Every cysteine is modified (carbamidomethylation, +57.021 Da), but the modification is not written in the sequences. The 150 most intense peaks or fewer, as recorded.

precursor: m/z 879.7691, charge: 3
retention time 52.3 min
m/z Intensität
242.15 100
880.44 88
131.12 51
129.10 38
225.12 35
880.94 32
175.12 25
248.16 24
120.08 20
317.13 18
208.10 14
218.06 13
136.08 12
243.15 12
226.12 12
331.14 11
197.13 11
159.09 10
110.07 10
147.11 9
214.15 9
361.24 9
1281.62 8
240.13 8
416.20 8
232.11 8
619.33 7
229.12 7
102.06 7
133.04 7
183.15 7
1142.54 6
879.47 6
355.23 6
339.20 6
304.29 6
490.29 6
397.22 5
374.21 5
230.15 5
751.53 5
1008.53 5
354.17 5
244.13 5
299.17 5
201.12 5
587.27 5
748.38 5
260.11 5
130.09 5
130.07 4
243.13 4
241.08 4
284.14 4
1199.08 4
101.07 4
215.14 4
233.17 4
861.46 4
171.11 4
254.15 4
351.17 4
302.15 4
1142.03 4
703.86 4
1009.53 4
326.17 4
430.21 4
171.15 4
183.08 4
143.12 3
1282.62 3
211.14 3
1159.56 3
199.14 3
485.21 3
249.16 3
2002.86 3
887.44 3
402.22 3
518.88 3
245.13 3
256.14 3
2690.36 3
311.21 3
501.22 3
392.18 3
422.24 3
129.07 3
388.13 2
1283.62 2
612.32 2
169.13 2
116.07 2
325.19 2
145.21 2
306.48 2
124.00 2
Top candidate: LQIGCVVEDDKVGTDFLEEEITK
Match confidence: confident, 99%
Mods: only the fixed ones
Backbone bonds with an ion: 11 of 22
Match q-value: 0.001
Measured neutral mass: 2636.285 Da
Order not fixed by the main ion series: L1-Q2, G4-V12, G13-D15
Fragment matches: 147.11 -> y1; 248.16 -> y2; 361.24 -> y3; 490.29 -> y4; 619.33 -> y5; 748.38 -> y6; 861.46 -> y7; 1008.53 -> y8; 1281.62 -> y11; 1142.03 -> y20^2; 242.15 -> b2; 355.23 -> b3; 129.10 -> y1-18; 130.09 -> y1-17; 230.15 -> y2-18; 116.07 -> y2-17^2; 225.12 -> b2-17; 214.15 -> a2; 299.17 -> internal-QIG; 317.13 -> internal-GCV; 331.14 -> internal-IGC; 388.13 -> internal-EEE; 416.20 -> internal-GCVV; 430.21 -> internal-IGCV; 501.22 -> internal-LEEE; 101.07 -> Imm-Q; 102.06 -> Imm-E; 120.08 -> Imm-F; 133.04 -> Imm-C(cam); 243.15 -> b2+i; 1009.53 -> y8+i; 1142.54 -> y20^2+i; 1282.62 -> y11+i; 1283.62 -> y11+2i

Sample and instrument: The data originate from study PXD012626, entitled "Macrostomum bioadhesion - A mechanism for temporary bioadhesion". Organism of origin: Macrostomum lignano. The sample: strain: DV1. Proteolysis was carried out with trypsin. The mass spectrometer used was Q Exactive, with HCD as the fragmentation method.